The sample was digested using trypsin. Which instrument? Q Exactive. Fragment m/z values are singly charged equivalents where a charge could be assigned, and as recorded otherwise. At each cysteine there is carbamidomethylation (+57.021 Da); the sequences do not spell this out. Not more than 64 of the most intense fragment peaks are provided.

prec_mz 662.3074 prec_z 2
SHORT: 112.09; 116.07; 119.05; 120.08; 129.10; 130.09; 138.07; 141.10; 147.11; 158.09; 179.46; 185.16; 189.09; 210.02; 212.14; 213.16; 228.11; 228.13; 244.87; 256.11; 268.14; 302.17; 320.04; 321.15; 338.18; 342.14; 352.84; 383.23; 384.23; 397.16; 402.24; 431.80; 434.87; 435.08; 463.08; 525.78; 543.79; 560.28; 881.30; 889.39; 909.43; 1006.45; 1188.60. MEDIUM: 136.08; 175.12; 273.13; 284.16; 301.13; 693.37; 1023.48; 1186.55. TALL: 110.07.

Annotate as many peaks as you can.
* 175.12 = y_1 +R
* 338.18 = y_2 +Y
* 693.37 = y_5 +NQI
* 909.43 = y_7 +TD
* 1023.48 = y_8 +N
* 1186.55 = y_9 +Y
* 301.13 = b_2 +HY
* 158.09 = y_1-NH3
* 321.15 = y_2-NH3
* 1006.45 = y_8-NH3
* 397.16 = b_3-H2O
* 273.13 = a_2
* 110.07 = Imm-H
* 112.09 = Imm-R-NH3
* 136.08 = Imm-Y

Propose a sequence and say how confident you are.
HYNTDNQIYR
Estimated probability: 0.99
Alternative assignments: -

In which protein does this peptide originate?
Iron deficiency-induced protein A (idiA, Q31L64), residues 48 to 57.

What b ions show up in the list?
b2.